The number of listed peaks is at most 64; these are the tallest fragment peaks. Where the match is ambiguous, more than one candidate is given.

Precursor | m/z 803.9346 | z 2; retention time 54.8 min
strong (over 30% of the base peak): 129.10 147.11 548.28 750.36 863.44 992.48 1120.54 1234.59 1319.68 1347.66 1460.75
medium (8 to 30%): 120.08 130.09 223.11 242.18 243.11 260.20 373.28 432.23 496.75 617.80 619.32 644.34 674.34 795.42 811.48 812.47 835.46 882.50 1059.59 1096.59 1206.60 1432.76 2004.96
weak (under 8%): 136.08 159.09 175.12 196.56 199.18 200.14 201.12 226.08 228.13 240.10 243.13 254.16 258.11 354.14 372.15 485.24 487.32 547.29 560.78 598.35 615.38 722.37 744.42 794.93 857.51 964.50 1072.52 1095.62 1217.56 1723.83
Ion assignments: 129.10 -> y1-H2O | 130.09 -> y1-NH3 | 136.08 -> Imm-Y | 147.11 -> y1 | 200.14 -> NL-CO internal | 228.13 -> NL internal | 240.10 -> EQ-H2O internal | 242.18 -> y2-H2O | 243.11 -> QN internal | 243.13 -> LE internal | 258.11 -> EQ internal | 260.20 -> y2 | 354.14 -> EQN-H2O internal | 372.15 -> EQN internal | 373.28 -> y3 | 432.23 -> b7++ | 485.24 -> LEQN internal | 487.32 -> y4 | 496.75 -> b8++ | 548.28 -> b4 | 560.78 -> b9++ | 615.38 -> y5 | 617.80 -> b10++ | 619.32 -> b5 | 674.34 -> b11++ | 722.37 -> b12-NH3++ | 744.42 -> y6 | 750.36 -> b6 | 794.93 -> p-H2O++ | 795.42 -> p-NH3++ | 857.51 -> y7 | 863.44 -> b7 | 964.50 -> a8 | 992.48 -> b8 | 1059.59 -> y9 | 1120.54 -> b9 | 1206.60 -> a10 | 1217.56 -> b10-NH3 | 1234.59 -> b10 | 1319.68 -> y11-H2O | 1347.66 -> b11 | 1432.76 -> y12-H2O | 1460.75 -> b12
Candidates:
1. RLYDAMLEQNLIK, probability 0.99
Mods: none
Molecular formula: C71H119N19O21S
Calculated monoisotopic mass: 1605.8549 Da
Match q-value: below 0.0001
Organism: Sordaria macrospora
Neutral mass: 1605.855 Da
Order not shown by the fragments: R1-D4

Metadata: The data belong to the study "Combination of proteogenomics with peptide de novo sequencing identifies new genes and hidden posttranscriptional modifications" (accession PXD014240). Taxonomy: Sordaria macrospora. Recorded for this sample: strain: R19027 (wild type); genotype: wild type; genome: PRJNA391581; material: mycelium; time: 7 days; medium: BMM liquid medium; method: trypsin digestion, pH 8. Enzymatic digestion was performed using trypsin.